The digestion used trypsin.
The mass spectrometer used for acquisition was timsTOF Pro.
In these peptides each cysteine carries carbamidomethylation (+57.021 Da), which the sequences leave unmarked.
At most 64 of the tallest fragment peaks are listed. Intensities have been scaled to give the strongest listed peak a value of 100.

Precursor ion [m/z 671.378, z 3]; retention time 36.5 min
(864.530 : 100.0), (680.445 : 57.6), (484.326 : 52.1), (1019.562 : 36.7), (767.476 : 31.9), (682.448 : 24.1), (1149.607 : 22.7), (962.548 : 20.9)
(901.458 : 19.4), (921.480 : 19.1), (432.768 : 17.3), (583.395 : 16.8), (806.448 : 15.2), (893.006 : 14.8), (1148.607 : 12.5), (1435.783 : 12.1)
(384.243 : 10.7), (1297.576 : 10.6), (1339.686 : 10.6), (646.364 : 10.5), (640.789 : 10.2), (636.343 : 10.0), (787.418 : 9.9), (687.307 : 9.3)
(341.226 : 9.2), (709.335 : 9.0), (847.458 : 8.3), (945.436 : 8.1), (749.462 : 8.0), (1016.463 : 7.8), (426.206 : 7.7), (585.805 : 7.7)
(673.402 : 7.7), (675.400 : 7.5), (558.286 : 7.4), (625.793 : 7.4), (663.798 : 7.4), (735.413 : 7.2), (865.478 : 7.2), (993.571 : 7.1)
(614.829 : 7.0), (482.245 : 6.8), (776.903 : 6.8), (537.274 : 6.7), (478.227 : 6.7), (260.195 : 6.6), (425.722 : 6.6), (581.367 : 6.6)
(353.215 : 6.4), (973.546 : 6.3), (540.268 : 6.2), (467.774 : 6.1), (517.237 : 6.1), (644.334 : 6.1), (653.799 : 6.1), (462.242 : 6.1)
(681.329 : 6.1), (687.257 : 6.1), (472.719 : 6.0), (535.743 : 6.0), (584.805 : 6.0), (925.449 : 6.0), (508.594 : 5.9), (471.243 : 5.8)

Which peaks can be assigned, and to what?
y4 = 484.33 | y5 +V = 583.40 | y6 +P = 680.45 | y7 +S = 767.48 | y7(2+) = 384.24 | y8 +P = 864.53 | y8(2+) = 432.77 | y9 +E = 993.57 | y18(2+) = 893.01 | b7 = 735.41 | b8 +A = 806.45 | b10 +GV = 962.55 | b11 +G = 1019.56 | b12 +E = 1148.61 | y7-18 = 749.46 | b6-18 = 646.36

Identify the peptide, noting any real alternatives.
NIVLSHAAGVGEPSPVPVIR (confidence 99%)

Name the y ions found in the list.
y4, y5, y6, y7, y8, y9 and y18.